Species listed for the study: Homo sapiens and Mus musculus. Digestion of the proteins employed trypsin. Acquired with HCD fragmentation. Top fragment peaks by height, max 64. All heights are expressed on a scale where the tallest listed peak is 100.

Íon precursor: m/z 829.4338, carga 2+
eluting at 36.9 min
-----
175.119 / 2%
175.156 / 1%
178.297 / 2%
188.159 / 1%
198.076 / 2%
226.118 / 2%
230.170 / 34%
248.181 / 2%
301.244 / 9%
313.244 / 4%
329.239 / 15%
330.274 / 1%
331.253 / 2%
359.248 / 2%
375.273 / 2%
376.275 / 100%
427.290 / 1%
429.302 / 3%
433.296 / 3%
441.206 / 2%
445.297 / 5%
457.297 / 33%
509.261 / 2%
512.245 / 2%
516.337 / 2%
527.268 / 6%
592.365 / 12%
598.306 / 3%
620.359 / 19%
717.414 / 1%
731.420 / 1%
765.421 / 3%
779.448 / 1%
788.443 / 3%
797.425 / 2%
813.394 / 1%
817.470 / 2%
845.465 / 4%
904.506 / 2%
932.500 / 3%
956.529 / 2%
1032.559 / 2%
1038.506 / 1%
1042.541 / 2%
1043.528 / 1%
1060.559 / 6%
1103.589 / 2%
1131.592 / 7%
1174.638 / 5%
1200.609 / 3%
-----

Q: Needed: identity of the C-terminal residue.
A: Lysine, written K.

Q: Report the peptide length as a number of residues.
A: 10 residues in total.

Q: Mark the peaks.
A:
m/z 376.275: y1+ +K(tmt)
m/z 527.268: y2+ +C(triox)
m/z 598.306: y3+ +A
m/z 813.394: y5+ +SQ
m/z 1038.506: y7+ +PQ
m/z 329.239: b1+ +(tmt)-V
m/z 457.297: b2+ +Q
m/z 620.359: b3+ +Y
m/z 717.414: b4+ +P
m/z 845.465: b5+ +Q
m/z 932.500: b6+ +S
m/z 1060.559: b7+ +Q
m/z 1131.592: b8+ +A
m/z 359.248: y1-NH3+
m/z 509.261: y2-H2O+
m/z 1042.541: b7-H2O+
m/z 1043.528: b7-NH3+
m/z 301.244: a1+
m/z 429.302: a2+
m/z 592.365: a3+
m/z 817.470: a5+
m/z 904.506: a6+
m/z 1032.559: a7+
m/z 226.118: internal-PQ
m/z 441.206: internal-PQSQ
m/z 512.245: internal-PQSQA
m/z 230.170: tag ion

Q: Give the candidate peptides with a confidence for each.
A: (tmt)-VQYPQSQAC(triox)K(tmt), probability 90%

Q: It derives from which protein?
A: Cytoplasmic dynein 1 heavy chain 1 (DYNC1H1, Q14204, Homo sapiens), residues 625 to 634 (shared; other genes: 1).